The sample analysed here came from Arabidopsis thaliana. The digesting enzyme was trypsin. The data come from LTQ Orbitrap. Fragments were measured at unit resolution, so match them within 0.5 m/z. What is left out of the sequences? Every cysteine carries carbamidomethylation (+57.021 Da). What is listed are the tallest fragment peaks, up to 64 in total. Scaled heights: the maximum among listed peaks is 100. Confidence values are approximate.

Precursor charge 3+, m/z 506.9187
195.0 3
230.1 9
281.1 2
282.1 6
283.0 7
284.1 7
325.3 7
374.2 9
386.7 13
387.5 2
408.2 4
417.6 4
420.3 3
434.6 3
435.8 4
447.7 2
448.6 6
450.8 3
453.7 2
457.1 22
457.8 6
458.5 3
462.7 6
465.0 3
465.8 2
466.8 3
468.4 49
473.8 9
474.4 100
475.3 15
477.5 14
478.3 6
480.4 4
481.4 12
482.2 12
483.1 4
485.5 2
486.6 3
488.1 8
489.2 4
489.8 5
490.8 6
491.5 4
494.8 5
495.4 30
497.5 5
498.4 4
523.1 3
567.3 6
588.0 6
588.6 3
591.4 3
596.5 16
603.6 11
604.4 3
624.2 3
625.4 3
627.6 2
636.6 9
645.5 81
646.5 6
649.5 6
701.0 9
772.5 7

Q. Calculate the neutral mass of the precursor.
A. The m/z less the proton mass (1.00728), all multiplied by 3, is 1517.734 Da.

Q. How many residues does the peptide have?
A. 13 residues long.

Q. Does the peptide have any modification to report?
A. Yes. Modification entry: phosphorylation on S6.

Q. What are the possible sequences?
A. TQRPPS(ph)PSLTAQR (confidence 98%)

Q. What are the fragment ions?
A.
230.1 → b2
325.3 → b6-H3PO4 2+
374.2 → y3 or b6 2+
386.7 → y7 2+
473.8 → b9-H3PO4 2+
474.4 → precursor-H3PO4 3+
596.5 → y11-H3PO4 2+
636.6 → y11-H2O 2+
645.5 → y11 2+
772.5 → y7